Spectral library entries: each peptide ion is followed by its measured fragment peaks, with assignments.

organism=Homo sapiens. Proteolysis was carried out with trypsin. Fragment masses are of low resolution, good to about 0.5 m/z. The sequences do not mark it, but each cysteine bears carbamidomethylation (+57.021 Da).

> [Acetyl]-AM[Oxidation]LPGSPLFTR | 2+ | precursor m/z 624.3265
242.1 2
243.0 14 b2-H2O
260.9 9 b2
264.1 1
276.1 2 y2
328.2 6
329.3 2
346.3 1
355.2 1
356.2 10 b3-H2O
357.3 2 b3-H2O isotope
374.2 14 b3
375.3 1 b3 isotope
428.9 1
437.8 7 y8++
466.3 2
468.3 1
469.1 1
485.3 1
494.5 10 y9++
525.3 1
554.2 2
567.9 6 y10++
583.6 4
592.3 4
593.2 4
606.5 14
607.3 5
615.1 10
633.5 8 y5
634.4 3 y5 isotope
720.6 2 y6
721.8 1
760.5 2 y7-NH3
777.6 4 y7
778.6 2
825.4 1
856.6 2 y8-H2O
857.6 1
874.5 100 y8
875.6 41 y8 isotope
876.3 2
954.6 3 b9-H2O
987.6 13 y9
988.6 8 y9 isotope
Estimated confidence: 85%

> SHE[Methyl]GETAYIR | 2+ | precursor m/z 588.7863
179.1 2
180.0 1
207.1 5 b2-H2O
208.0 4
223.3 2
225.1 34 b2
226.1 1
259.2 2
276.0 1
288.3 2 y2
315.2 2
320.2 5
324.2 3
350.1 6 b3-H2O
365.6 3
367.5 5
368.3 14 b3
378.8 2
397.3 1
401.7 2
425.5 1
451.3 4 y3
468.0 3
481.1 6
487.2 3
488.1 4
545.2 16 y9++
546.1 14
554.2 13 b5
556.1 19
562.2 24
571.1 42
579.3 32
580.2 34 p-H2O++
623.4 17 y5
628.4 2
654.8 1
656.2 1
679.3 5
725.1 4
726.3 5 b7
730.7 3
733.0 8
743.8 7
752.6 6 y6
772.5 4
790.9 5
809.5 64 y7
810.5 23 y7 isotope
831.0 7
857.7 2
889.3 2 b8
920.6 5
934.4 9 y8-H2O
937.0 2
948.3 2
951.5 2
952.5 100 y8
953.7 22 y8 isotope
975.5 2
1002.4 5 b9
1003.7 2
1030.6 2
1137.9 1
Estimated confidence: 90%